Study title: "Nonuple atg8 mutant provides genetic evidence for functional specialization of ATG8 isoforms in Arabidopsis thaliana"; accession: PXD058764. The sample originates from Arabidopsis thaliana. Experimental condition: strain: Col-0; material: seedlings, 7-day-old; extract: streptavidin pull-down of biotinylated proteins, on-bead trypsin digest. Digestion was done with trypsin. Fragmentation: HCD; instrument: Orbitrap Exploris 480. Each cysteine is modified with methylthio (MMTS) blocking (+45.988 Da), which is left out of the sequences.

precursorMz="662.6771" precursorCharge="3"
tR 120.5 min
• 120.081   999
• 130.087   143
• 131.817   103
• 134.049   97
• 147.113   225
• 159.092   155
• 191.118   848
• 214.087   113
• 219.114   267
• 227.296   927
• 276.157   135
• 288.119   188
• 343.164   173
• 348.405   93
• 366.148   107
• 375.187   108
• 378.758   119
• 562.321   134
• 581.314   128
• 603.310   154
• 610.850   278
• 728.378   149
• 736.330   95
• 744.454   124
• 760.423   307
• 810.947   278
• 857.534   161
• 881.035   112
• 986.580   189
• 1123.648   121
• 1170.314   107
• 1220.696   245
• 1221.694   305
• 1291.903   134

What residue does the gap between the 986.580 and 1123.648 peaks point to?
It works out to 137.068, which fits histidine (H) (residue mass 137.059).

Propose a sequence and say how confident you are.
AFM[Oxidation]TADLPHELIELLEK (near certain, 99%)

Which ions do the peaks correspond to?
  120.081 imm. F
  130.087 y1-NH3
  147.113 y1
  191.118 a2
  219.114 b2
  276.157 y2
  288.119 int TAD
  366.148 b3
  562.321 y9^2
  610.850 y10^2
  744.454 y6
  760.423 y13^2
  810.947 y14^2
  857.534 y7
  986.580 y8
  1123.648 y9
  1220.696 y10
  1221.694 y10 13C

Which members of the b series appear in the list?
b2 and b3.

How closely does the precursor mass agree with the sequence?
Calc. m/z 662.6799, error -4.3 ppm.

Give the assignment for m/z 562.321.
m/z 562.321: y9^2, the last 9 residues (HELIELLEK), charge 2+.